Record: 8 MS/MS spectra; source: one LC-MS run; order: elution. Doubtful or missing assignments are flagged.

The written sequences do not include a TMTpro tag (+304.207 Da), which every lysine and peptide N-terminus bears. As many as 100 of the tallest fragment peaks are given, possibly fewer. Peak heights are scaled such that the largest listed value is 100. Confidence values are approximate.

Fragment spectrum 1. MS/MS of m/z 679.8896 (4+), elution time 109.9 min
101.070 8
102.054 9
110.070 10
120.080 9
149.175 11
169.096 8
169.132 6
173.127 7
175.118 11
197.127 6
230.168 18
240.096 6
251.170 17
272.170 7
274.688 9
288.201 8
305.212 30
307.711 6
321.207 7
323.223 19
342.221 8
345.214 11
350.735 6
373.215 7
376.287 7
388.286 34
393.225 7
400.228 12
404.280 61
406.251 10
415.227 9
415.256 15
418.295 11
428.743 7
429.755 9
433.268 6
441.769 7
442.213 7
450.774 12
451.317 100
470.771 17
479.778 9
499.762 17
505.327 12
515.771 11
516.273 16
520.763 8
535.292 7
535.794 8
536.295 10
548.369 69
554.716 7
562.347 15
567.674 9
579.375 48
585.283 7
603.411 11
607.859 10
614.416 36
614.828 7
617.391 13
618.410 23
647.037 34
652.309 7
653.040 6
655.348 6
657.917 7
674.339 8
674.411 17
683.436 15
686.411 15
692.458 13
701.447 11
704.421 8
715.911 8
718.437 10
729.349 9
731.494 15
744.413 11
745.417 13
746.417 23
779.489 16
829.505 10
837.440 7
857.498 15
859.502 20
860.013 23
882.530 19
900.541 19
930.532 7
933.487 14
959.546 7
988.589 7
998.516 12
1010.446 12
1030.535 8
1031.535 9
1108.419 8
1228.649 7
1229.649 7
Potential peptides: {"VPLSQATDGLKPVSS[+79.9663]PK": 0.95, "VPLSQATDGLKPVS[+79.9663]SPK": 0.05}
The peaks do not settle the modification site.
Peak annotations (top candidate):
451.32,y1
548.37,y2
274.69,y2++
998.52,y6
499.76,y6++
715.91,y7++
404.28,b1
614.42,b3
701.45,b4
829.51,b5
900.54,b6
860.01,b11++
617.39,y3-H3PO4
704.42,y4-H3PO4
450.77,y6-H3PO4++
683.44,b4-H2O
882.53,b6-H2O
376.29,a1
603.41,int. GLK
718.44,int. DGLK
101.07,Q immonium
305.21,tag ion

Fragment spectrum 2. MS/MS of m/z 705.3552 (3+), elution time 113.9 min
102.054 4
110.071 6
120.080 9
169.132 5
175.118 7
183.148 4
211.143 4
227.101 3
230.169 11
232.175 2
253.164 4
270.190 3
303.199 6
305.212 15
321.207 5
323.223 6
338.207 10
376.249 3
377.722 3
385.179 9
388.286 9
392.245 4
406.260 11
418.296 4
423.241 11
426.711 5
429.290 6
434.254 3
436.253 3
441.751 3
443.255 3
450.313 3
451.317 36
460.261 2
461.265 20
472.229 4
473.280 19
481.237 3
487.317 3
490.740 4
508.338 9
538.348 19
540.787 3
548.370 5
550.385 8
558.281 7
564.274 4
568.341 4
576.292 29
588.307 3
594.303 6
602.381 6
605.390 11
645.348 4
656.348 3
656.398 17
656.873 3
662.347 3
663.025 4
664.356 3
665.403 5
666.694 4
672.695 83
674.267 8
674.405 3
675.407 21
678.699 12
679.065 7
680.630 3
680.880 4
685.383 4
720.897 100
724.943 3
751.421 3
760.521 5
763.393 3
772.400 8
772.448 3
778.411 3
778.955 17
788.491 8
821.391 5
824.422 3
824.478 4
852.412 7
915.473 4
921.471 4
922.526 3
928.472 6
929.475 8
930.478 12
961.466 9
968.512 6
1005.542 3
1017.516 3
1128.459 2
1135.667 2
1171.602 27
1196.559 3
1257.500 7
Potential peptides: {"SS[+79.9663]DIRPLPFEDLNAR": 0.95}
Peak annotations:
175.12,y1
473.28,y4
588.31,y5
961.47,y8
481.24,y8++
1171.60,y10
664.36,y11++
720.90,y12++
778.41,y13++
392.25,b1
674.27,b3
472.23,b5++
821.39,b11++
461.27,b2-H3PO4
576.29,b3-H3PO4
423.24,b5-H3PO4++
772.40,b11-H3PO4++
672.70,precursor-H3PO4+++
183.15,int. PL-CO
211.14,int. PL
270.19,int. IR
102.05,E immonium
120.08,F immonium
305.21,tag ion

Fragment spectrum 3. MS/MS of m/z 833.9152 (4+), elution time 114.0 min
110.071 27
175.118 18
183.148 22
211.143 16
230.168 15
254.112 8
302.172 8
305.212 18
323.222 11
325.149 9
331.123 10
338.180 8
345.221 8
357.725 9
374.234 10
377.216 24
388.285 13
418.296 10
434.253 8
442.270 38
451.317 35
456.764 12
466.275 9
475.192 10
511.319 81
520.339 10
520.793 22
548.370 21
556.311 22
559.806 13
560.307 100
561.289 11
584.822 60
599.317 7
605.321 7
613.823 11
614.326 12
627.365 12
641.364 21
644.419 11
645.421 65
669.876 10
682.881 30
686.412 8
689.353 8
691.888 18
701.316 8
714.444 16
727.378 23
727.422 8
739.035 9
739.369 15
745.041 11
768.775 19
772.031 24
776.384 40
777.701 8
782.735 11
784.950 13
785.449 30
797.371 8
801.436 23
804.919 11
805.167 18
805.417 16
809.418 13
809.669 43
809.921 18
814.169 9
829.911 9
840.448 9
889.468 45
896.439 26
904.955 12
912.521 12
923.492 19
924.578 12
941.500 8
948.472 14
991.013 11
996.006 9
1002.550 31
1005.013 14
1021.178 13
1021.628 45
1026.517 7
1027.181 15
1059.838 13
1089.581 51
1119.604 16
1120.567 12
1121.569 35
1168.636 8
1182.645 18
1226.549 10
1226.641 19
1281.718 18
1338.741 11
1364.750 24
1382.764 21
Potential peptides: {"S[+79.9663]TQAAEDKEEESLHSIISNTEAVR": 0.85, "ST[+79.9663]QAAEDKEEESLHSIISNTEAVR": 0.10}
The peaks do not settle the modification site.
Peak annotations (top candidate):
175.12,y1
345.22,y3
689.35,y6
776.38,y7
889.47,y8
1002.55,y9
1089.58,y10
1226.64,y11
613.82,y11++
701.32,b3
777.70,b15+++
904.96,b11-H3PO4++
948.47,b12-H3PO4++
1005.01,b13-H3PO4++
809.42,precursor-H3PO4++++
110.07,H immonium
305.21,tag ion
614.33,y11++ isotope
809.67,precursor-H3PO4++++ isotope
809.92,precursor-H3PO4++++ 2nd isotope

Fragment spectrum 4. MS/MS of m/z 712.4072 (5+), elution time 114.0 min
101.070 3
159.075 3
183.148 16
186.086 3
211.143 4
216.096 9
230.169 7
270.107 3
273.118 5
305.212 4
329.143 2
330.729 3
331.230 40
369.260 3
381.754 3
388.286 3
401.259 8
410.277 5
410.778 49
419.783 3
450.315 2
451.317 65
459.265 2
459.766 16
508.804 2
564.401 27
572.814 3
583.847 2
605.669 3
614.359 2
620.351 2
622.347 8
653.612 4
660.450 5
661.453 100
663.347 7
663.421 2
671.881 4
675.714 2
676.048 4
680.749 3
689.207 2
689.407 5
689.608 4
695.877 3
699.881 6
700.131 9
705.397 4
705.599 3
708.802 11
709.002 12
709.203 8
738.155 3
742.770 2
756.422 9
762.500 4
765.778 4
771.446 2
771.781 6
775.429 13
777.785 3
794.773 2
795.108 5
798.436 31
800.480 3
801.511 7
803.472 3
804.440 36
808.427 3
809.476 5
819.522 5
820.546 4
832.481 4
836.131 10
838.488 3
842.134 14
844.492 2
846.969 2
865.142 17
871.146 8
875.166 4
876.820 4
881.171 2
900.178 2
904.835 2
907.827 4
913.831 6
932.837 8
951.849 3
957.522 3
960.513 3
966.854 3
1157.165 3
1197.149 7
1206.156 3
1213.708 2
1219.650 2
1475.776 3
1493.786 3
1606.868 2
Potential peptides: {"KT[+79.9663]PEVVQSTRPIIEGSISQGTPIK": 0.99}
Peak annotations:
451.32,y1
564.40,y2
661.45,y3
331.23,y3++
762.50,y4
381.75,y4++
819.52,y5
369.26,b1++
459.77,b2++
572.81,b4++
622.35,b5++
671.88,b6++
605.67,b10+++
675.71,b12+++
756.42,b14+++
775.43,b15+++
1206.16,b16++
804.44,b16+++
842.13,b17+++
871.15,b18+++
913.83,b19+++
932.84,b20+++
801.51,y5-H2O
401.26,y5-H2O++
508.80,y7-H2O++
820.55,b2-H3PO4
410.78,b2-H3PO4++
1157.17,b16-H3PO4++
1197.15,b16-H2O++
1213.71,b17-H3PO4++
708.80,precursor-H2O^5
709.00,precursor-NH3^5
159.08,int. GT
183.15,int. PI-CO
186.09,int. QG
211.14,int. PI
216.10,int. QS
273.12,int. SQG
101.07,Q immonium
305.21,tag ion
676.05,b12+++ isotope
709.20,precursor-NH3^5 isotope

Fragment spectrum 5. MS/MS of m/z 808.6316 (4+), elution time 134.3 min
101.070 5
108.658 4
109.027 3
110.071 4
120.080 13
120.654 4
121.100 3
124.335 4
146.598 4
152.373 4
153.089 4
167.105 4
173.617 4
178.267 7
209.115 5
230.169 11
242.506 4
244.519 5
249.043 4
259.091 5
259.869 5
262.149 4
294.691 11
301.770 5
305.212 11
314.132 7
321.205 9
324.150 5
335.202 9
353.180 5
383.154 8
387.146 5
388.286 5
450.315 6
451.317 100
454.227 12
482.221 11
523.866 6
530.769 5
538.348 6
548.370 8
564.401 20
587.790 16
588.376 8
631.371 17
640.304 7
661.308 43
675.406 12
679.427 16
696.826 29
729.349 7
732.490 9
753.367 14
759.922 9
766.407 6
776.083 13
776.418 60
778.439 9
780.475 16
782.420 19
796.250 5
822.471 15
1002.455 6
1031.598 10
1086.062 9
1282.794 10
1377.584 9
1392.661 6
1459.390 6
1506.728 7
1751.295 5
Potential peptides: {"HNLFEDNM[+15.9949]ALPSES[+79.9663]VS[+79.9663]SLTDLK": 0.20, "HNLFEDNM[+15.9949]ALPSESVS[+79.9663]S[+79.9663]LTDLK": 0.20, "HNLFEDNM[+15.9949]ALPSES[+79.9663]VSS[+79.9663]LTDLK": 0.15, "HNLFEDNM[+15.9949]ALPS[+79.9663]ESVS[+79.9663]SLTDLK": 0.15}
The peaks do not settle the modification site.
Peak annotations (top candidate):
451.32,y1
564.40,y2
679.43,y3
780.48,y4
335.20,b3++
530.77,b6++
587.79,b7++
661.31,b8++
696.83,b9++
753.37,b10++
314.13,int. PSE
110.07,H immonium
120.08,F immonium
305.21,tag ion

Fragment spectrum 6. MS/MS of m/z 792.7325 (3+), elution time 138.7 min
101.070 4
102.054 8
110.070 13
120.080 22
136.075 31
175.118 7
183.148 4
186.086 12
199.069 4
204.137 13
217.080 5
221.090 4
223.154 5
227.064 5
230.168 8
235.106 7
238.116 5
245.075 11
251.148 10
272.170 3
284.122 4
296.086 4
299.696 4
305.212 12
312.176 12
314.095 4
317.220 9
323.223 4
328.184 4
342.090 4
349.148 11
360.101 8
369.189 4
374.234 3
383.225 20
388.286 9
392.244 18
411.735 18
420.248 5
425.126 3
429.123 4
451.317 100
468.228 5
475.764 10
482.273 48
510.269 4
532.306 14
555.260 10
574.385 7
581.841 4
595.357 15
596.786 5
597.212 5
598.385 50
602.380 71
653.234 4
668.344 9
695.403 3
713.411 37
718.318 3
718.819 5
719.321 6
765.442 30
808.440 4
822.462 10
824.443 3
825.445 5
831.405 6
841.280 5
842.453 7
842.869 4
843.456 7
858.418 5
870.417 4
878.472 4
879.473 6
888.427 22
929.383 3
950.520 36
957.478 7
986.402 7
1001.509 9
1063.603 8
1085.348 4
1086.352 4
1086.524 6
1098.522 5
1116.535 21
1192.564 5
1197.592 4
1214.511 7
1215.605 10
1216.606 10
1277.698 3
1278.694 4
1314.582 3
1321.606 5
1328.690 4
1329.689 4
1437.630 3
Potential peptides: {"SPLYGQLVDLGYLSSS[+79.9663]HR": 0.60, "SPLYGQLVDLGYLSS[+79.9663]SHR": 0.30, "SPLYGQLVDLGYLS[+79.9663]SSHR": 0.05}
The peaks do not settle the modification site.
Peak annotations (top candidate):
175.12,y1
312.18,y2
653.23,y5
929.38,y7
986.40,y8
1214.51,y10
392.24,b1
602.38,b3
765.44,b4
822.46,b5
950.52,b6
1063.60,b7
1277.70,b9
468.23,y4-H3PO4
555.26,y5-H3PO4
668.34,y6-H3PO4
831.41,y7-H3PO4
888.43,y8-H3PO4
1001.51,y9-H3PO4
1116.54,y10-H3PO4
1215.61,y11-H3PO4
1328.69,y12-H3PO4
574.39,a3
328.18,int. LVD
349.15,int. YGQ
101.07,Q immonium
110.07,H immonium
136.08,Y immonium
305.21,tag ion
1216.61,y11-H3PO4 isotope
1278.69,b9 isotope
1329.69,y12-H3PO4 isotope

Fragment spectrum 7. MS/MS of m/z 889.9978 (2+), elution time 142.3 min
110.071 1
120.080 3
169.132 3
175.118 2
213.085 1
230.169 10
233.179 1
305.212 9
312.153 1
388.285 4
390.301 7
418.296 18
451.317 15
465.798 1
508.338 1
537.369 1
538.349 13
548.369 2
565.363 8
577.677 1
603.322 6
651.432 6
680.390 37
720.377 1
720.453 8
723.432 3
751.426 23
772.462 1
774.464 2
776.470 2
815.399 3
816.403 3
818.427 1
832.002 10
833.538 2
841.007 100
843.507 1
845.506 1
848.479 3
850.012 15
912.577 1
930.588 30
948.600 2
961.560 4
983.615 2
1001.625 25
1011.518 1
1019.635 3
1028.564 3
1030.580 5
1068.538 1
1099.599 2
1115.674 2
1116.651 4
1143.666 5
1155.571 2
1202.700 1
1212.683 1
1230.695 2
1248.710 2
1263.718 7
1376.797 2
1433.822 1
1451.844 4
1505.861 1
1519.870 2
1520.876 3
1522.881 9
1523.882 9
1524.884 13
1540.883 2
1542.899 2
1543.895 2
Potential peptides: {"LFDAPLS[+79.9663]ISK": 0.99}
Peak annotations:
451.32,y1
538.35,y2
651.43,y3
818.43,y4
1028.56,y6
1099.60,y7
418.30,b1
565.36,b2
680.39,b3
751.43,b4
848.48,b5
961.56,b6
720.45,y4-H3PO4
833.54,y5-H3PO4
930.59,y6-H3PO4
465.80,y6-H3PO4++
1001.63,y7-H3PO4
1116.65,y8-H3PO4
1263.72,y9-H3PO4
1030.58,b7-H3PO4
1143.67,b8-H3PO4
1230.70,b9-H3PO4
390.30,a1
537.37,a2
723.43,a4
841.01,precursor-H3PO4++
120.08,F immonium
305.21,tag ion

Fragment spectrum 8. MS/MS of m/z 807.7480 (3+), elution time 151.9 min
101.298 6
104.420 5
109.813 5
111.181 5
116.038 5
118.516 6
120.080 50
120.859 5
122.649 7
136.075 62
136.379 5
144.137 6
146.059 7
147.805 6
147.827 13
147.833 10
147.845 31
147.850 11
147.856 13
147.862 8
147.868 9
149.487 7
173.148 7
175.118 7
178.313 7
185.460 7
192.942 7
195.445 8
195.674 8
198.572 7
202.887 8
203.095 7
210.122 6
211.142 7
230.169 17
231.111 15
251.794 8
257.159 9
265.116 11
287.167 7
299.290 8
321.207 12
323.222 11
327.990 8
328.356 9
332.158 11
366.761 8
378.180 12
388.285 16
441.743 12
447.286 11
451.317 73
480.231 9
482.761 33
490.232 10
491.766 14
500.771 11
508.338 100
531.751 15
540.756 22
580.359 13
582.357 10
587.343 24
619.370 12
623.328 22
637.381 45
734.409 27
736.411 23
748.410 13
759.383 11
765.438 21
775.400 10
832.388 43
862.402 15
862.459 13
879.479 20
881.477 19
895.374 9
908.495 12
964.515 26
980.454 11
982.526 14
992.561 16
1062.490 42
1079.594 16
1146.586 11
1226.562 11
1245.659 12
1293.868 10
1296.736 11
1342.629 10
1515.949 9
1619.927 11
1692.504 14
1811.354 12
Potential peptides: {"AAS[+79.9663]AFFTYVSLNQEGK": 0.99}
Peak annotations:
451.32,y1
508.34,y2
637.38,y3
765.44,y4
879.48,y5
992.56,y6
1079.59,y7
447.29,b2
832.39,b5
1342.63,b9
619.37,y3-H2O
748.41,y4-NH3
862.46,y5-NH3
587.34,b4-H3PO4
734.41,b5-H3PO4
881.48,b6-H3PO4
982.53,b7-H3PO4
1062.49,b7-H2O
265.12,int. TY
120.08,F immonium
136.08,Y immonium

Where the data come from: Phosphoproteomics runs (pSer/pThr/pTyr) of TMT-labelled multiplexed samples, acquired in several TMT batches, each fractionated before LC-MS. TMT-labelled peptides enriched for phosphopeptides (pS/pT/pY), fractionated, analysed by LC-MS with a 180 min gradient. Sample details: fraction: 7. Digestion: trypsin. The data were collected using HCD fragmentation.